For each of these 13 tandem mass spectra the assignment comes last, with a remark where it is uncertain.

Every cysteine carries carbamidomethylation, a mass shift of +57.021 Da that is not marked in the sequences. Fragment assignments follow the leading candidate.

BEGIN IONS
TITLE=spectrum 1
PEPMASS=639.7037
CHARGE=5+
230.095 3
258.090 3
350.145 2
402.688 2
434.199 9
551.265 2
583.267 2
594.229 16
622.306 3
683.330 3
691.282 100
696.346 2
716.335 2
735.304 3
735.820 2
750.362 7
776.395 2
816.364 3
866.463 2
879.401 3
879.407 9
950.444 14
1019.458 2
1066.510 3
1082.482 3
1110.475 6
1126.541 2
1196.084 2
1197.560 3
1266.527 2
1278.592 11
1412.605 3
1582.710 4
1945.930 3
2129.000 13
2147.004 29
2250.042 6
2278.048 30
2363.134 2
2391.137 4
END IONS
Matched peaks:
ion	m/z
y4	434.20
y5	594.23
y6	691.28
y7^2+	402.69
b4	551.27
b5	622.31
b6	750.36
b7	879.41
b8	950.44
b9	1110.48
b12	1412.61
b14	1582.71
b17	1945.93
b20	2147.00
b20^3+	716.34
b21	2278.05
b22	2391.14
y24-NH3^2+	1278.59
b11-H2O	1266.53
b20-H2O	2129.00
a9	1082.48
a21	2250.04
a22	2363.13
int. PC-CO	230.10
int. PC	258.09
First choice: RHQEAQEACSSQGLILHGSGMLLPCGSDR (confidence 0.99)
Monoisotopic mass: 3193.4815 Da
Bond coverage: 15 of 28
Protein match: Amyloid beta precursor like protein 1 (APLP1, P51693)
Organism: Homo sapiens

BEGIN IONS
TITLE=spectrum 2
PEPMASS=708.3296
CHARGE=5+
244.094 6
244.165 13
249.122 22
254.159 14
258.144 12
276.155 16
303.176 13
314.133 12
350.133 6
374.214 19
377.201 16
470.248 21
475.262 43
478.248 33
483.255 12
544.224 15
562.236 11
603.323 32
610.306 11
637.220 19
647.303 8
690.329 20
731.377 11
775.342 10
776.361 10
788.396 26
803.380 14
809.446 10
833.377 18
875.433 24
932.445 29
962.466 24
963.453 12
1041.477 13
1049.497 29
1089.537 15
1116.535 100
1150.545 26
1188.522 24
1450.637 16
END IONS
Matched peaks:
ion	m/z
y2	303.18
y3	374.21
y4	475.26
y5	603.32
y6	731.38
y7	788.40
y8	875.43
y9	962.47
y10	1049.50
y11	1150.55
b15	1450.64
b16^2+	775.34
int. DAG	244.09
int. DYA	350.13
First choice: ADIGCTPGSGKDYAGVFSDAGLTFTSSSGQQTAQR (confidence 0.90)
Monoisotopic mass: 3536.6114 Da
Bond coverage: 12 of 34
Protein match: Complement C3 (C3, P01024)
Organism: Homo sapiens

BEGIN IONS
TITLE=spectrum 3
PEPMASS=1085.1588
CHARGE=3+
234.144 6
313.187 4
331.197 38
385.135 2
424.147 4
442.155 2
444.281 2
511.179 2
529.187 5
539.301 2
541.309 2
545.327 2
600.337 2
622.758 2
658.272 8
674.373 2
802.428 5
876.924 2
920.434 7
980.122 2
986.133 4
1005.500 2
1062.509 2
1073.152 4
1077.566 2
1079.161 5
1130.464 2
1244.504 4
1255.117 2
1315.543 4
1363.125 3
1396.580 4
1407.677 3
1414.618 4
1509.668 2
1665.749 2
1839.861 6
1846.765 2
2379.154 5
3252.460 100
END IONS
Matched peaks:
ion	m/z
y2	234.14
y3	331.20
y4	444.28
y5	545.33
y6	674.37
y7	802.43
y9^2+	539.30
y15^2+	876.92
y16	1839.86
y16^2+	920.43
y18^2+	1005.50
y19^2+	1062.51
y22^2+	1255.12
y24^2+	1363.13
y27^3+	986.13
b4	385.14
b5	442.16
b6	529.19
b11	1130.46
b12	1244.50
b12^2+	622.76
b13	1315.54
b13^2+	658.27
b14	1414.62
b18	1846.77
y3-H2O	313.19
b5-H2O	424.15
b6-H2O	511.18
b14-H2O	1396.58
prec-H2O^3+	1079.16
First choice: (pyro)-QADSGSSEEKQNAVSSEETNDFKQETLPSK (confidence 0.99)
Monoisotopic mass: 3252.4542 Da
Bond coverage: 18 of 29
Protein match: Isoform 3 of Osteopontin (SPP1, P10451-3)
Organism: Homo sapiens

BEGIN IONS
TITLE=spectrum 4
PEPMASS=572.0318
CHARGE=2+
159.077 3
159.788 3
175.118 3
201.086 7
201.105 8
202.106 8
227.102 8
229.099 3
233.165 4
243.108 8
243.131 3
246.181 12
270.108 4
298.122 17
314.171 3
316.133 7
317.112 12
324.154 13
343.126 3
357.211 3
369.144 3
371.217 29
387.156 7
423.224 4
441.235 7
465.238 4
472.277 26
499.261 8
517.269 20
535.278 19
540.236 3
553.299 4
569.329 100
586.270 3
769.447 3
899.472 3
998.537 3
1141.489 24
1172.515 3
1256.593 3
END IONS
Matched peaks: none
First choice: unknown

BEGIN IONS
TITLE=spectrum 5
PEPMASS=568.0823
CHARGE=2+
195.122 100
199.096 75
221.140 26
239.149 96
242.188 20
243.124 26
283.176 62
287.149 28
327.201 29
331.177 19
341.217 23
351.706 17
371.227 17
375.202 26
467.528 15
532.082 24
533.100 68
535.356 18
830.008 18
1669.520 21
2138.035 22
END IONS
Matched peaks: none
First choice: none found

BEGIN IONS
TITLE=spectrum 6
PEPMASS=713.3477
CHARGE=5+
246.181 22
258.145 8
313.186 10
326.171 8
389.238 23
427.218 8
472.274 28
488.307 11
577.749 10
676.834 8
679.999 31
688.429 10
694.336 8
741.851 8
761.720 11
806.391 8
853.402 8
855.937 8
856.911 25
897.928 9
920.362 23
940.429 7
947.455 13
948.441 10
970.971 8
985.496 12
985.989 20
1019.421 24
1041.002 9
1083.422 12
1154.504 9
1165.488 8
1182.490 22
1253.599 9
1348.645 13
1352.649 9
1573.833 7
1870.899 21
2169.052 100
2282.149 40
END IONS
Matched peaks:
ion	m/z
y3	389.24
y4	488.31
y6	688.43
y12	1348.65
y14	1573.83
y15^2+	855.94
y16	1870.90
y17^2+	985.50
y19	2169.05
y20	2282.15
b9	1019.42
b10	1182.49
y2-H2O	258.15
y18-NH3^2+	1041.00
int. LAQ	313.19
y17^2+ iso1	985.99
First choice: VYDLHGSCSYVLAQVCHPKPGDEDFSIVLEK (confidence 0.90)
Monoisotopic mass: 3561.6908 Da
Bond coverage: 12 of 30
Protein match: IgGFc-binding protein (FCGBP, Q9Y6R7)
Organism: Homo sapiens

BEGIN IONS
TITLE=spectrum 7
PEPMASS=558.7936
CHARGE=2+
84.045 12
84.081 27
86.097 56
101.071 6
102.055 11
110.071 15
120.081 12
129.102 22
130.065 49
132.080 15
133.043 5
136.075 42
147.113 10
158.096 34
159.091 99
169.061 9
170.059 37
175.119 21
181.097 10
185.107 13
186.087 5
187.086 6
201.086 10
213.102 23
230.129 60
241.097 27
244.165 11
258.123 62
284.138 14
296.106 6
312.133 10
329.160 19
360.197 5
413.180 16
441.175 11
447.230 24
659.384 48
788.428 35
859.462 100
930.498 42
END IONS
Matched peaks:
ion	m/z
y1	147.11
y8	859.46
y9	930.50
b2	258.12
y1-H2O	129.10
a2	230.13
immonium E-H2O	84.05
immonium K-NH3	84.08
immonium E	102.06
immonium W	159.09
First choice: WANNAGKVEK (confidence 0.65)

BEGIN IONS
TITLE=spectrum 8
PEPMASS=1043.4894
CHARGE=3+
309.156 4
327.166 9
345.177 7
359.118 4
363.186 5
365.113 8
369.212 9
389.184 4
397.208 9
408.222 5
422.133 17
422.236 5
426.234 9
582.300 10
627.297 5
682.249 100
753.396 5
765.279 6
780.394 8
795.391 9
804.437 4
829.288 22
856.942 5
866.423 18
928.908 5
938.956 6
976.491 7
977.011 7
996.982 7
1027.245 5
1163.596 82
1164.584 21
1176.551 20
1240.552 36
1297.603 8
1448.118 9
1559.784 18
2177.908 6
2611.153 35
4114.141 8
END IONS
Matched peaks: none
First choice: unassigned

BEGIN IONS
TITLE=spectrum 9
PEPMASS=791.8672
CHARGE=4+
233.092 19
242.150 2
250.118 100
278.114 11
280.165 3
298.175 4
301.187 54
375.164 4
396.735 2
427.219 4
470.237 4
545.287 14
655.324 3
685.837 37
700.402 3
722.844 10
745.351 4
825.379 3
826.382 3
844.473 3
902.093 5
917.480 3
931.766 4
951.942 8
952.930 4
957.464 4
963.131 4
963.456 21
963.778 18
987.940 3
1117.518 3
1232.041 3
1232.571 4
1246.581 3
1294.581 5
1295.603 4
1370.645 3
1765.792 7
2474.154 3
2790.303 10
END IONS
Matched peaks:
ion	m/z
y3	301.19
y16	1765.79
y17^2+	951.94
y23^2+	1295.60
y25	2790.30
y26^3+	963.13
b2	278.11
b3	375.16
a2	250.12
int. PSL-H2O	280.17
int. PSL	298.18
int. PSLE	427.22
First choice: NYPSLELDKMAHGYGEESEEERGLEPGK (confidence 0.60)

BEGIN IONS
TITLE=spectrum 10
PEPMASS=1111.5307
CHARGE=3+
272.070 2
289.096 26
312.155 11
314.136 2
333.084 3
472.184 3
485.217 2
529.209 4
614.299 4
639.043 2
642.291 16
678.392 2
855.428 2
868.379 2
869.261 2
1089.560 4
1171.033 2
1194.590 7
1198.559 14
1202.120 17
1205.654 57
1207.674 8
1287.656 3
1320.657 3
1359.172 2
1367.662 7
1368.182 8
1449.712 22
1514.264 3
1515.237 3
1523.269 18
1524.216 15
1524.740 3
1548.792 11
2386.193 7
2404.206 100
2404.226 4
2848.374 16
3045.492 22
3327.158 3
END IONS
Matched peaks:
ion	m/z
y6	678.39
y11	1205.65
y13	1449.71
y14	1548.79
y22^2+	1202.12
y26	2848.37
b2	289.10
b4	485.22
y22-NH3	2386.19
b2-NH3	272.07
int. PVD	312.16
int. PES	314.14
int. DCG	333.08
int. PVDC	472.18
int. PVDCG	529.21
int. PVDCGI	642.29
First choice: CQPVDCGIPESIENGKVEDPESTLFGSVIR (confidence 0.90)
Monoisotopic mass: 3331.5701 Da
Bond coverage: 7 of 29
Protein match: Complement C1s subcomponent (C1S, P09871)
Organism: Homo sapiens

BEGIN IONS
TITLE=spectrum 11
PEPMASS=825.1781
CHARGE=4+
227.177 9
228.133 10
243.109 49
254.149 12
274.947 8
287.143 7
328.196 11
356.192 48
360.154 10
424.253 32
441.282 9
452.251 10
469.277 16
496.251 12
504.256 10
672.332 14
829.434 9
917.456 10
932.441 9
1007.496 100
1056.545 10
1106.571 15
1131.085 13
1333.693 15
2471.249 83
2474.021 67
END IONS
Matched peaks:
ion	m/z
y6	672.33
y9	1007.50
y9^2+	504.26
y10	1106.57
y13	1333.69
y21^2+	1056.55
y24	2471.25
b3	243.11
b4	356.19
b5	469.28
b5-NH3	452.25
a4	328.20
a5	441.28
int. LL	227.18
int. NL	228.13
int. PDF	360.15
First choice: GANLLLSASPDFGDIAVSHVGAVVPTHGFSSFK (confidence 0.90)
Monoisotopic mass: 3296.6830 Da
Bond coverage: 9 of 32
Protein match: Soluble calcium-activated nucleotidase 1 (CANT1, Q8WVQ1)
Organism: Homo sapiens

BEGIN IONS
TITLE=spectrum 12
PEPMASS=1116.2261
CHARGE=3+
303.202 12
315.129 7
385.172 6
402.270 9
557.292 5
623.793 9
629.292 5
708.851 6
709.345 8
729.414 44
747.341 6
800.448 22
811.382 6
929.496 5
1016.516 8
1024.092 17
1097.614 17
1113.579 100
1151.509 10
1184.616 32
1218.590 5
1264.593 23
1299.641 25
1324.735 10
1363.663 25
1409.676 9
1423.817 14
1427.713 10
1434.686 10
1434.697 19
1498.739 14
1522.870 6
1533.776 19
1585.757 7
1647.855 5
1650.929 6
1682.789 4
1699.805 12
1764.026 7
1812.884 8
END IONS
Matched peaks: none
First choice: unidentified

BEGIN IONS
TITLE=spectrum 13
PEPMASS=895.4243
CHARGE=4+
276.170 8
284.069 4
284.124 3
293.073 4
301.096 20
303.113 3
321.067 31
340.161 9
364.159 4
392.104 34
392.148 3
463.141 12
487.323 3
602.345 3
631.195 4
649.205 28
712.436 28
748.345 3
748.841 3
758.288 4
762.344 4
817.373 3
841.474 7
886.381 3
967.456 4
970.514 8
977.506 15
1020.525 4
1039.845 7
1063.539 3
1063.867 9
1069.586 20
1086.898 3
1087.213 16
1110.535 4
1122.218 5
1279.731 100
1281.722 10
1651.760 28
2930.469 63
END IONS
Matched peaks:
ion	m/z
y4	487.32
y6	712.44
y7	841.47
y8	970.51
y9	1069.59
y11	1279.73
y24	2930.47
b2	321.07
b3	392.10
b4	463.14
b6	649.21
b6-H2O	631.20
a2	293.07
int. FK	276.17
int. ADP	284.12
int. CAA	303.11
int. PQN	340.16
int. PHE	364.16
int. PHECYA	758.29
First choice: CCAAADPHECYAKVFDEFKPLVEEPQNLIK (confidence 0.90)
Monoisotopic mass: 3577.6680 Da
Bond coverage: 10 of 29
Protein match: Albumin (ALB, P02768)
Organism: Homo sapiens

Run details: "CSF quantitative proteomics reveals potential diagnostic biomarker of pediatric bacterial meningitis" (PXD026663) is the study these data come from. This sample is of Homo sapiens origin. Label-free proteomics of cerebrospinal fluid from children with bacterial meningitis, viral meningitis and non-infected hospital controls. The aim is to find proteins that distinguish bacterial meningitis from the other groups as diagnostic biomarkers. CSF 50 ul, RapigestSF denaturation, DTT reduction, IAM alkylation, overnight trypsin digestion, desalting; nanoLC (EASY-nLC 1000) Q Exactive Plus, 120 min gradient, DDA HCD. The proteins had been digested by trypsin. The software merged each recognised isotope cluster into one peak at charge 1.